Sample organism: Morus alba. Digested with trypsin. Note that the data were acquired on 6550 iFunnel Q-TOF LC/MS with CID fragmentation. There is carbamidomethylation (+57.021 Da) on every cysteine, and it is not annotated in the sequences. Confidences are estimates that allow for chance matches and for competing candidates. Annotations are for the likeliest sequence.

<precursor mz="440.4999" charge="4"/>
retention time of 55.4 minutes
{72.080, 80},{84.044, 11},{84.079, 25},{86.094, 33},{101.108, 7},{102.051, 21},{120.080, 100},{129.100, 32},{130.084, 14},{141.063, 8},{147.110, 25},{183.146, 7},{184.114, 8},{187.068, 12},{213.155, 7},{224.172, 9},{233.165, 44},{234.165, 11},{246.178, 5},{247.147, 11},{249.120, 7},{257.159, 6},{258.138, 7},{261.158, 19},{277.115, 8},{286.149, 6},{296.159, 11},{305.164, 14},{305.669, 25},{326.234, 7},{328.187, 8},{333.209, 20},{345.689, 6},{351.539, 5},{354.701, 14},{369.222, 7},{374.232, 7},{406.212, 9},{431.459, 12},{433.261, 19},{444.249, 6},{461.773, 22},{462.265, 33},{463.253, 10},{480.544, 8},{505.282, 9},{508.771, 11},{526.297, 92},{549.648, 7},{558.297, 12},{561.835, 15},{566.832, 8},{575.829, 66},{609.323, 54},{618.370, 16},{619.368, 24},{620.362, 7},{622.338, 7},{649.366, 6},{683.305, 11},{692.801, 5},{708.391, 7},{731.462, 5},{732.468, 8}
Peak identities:
147.110 → y1
246.178 → y2
333.209 → y3
462.265 → y4
609.323 → y5
305.164 → y5^2
708.391 → y6
354.701 → y6^2
433.261 → b8^2
461.773 → b9^2
526.297 → b10^2
575.829 → b11^2
649.366 → b12^2
505.282 → b14^3
129.100 → y1-H2O
130.084 → y1-NH3
444.249 → y4-H2O
296.159 → y5-H2O^2
345.689 → y6-H2O^2
622.338 → y11-NH3^2
224.172 → b2-H2O
566.832 → b11-H2O^2
101.108 → a1
249.120 → internal FE-CO
277.115 → internal FE
72.080 → Imm-V
84.044 → Imm-E-H2O
86.094 → Imm-L/I
120.080 → Imm-F
Rank 1: KIDAARPIGEVFESVK
Confidence: high
Lower-ranked matches: none close
Theoretical neutral mass: 1757.9676 Da | Explained intensity: 64% | Cleavages seen: 8 of 15 | Protein: UMP-CMP kinase (L484_023892, W9RFW9) | Position in protein: 182-197 | Precursor neutral mass: 1757.970 Da